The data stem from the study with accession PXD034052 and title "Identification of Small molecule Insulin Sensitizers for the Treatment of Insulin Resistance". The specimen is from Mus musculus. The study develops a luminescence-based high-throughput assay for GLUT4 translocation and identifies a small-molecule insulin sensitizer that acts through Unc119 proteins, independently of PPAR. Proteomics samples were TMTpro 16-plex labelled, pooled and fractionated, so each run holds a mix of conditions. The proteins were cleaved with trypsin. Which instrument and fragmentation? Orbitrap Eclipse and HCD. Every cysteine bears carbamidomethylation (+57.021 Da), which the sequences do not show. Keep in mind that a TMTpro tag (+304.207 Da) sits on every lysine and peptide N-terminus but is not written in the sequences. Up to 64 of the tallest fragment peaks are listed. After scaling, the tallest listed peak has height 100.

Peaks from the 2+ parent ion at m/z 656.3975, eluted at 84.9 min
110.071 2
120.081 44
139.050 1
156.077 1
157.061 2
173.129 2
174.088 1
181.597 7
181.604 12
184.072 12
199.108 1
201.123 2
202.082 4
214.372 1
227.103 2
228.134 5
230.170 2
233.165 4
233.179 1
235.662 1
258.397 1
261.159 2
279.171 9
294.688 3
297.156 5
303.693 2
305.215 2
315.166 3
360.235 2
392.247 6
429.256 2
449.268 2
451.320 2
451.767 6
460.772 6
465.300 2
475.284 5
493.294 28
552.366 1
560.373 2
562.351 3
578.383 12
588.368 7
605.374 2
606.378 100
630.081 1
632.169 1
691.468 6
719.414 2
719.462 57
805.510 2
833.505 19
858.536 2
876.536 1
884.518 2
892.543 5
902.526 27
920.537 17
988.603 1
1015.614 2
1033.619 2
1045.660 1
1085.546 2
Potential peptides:
1) STLINSLFL (prob. 0.99)
Modified residues: only the fixed ones
Chemical formula: C55[13C]7H103N11[15N]2O17
Precursor mass error: +2.6 ppm
Share of listed intensity explained: 82%
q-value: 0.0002
Neutral mass: 1310.780 Da
Termini: one end was not made by the enzyme
Order not shown by the fragments: F8-L9
Annotated peaks:
110.071 2 ?
120.081 44 F immonium
139.050 1 ?
156.077 1 ?
157.061 2 ?
173.129 2 internal-SL-CO
174.088 1 internal-NS-CO
181.597 7 ?
181.604 12 ?
184.072 12 internal-NS-H2O
199.108 1 ?
201.123 2 internal-SL
202.082 4 internal-NS
214.372 1 ?
227.103 2 ?
228.134 5 internal-IN
230.170 2 ?
233.165 4 ?
233.179 1 ?
235.662 1 ?
258.397 1 ?
261.159 2 y2-H2O
279.171 9 y2
294.688 3 ?
297.156 5 internal-INS-H2O
303.693 2 ?
305.215 2 intact tag
315.166 3 internal-INS
360.235 2 ?
392.247 6 b1
429.256 2 ?
449.268 2 ?
451.320 2 ?
451.767 6 ?
460.772 6 ?
465.300 2 a2
475.284 5 b2-H2O
493.294 28 b2
552.366 1 ?
560.373 2 ?
562.351 3 ?
578.383 12 a3
588.368 7 b3-H2O
605.374 2 ?
606.378 100 b3
630.081 1 ?
632.169 1 ?
691.468 6 a4
719.414 2 ?
719.462 57 b4
805.510 2 a5
833.505 19 b5
858.536 2 ?
876.536 1 ?
884.518 2 ?
892.543 5 a6
902.526 27 b6-H2O
920.537 17 b6
988.603 1 ?
1015.614 2 b7-H2O
1033.619 2 b7
1045.660 1 ?
1085.546 2 ?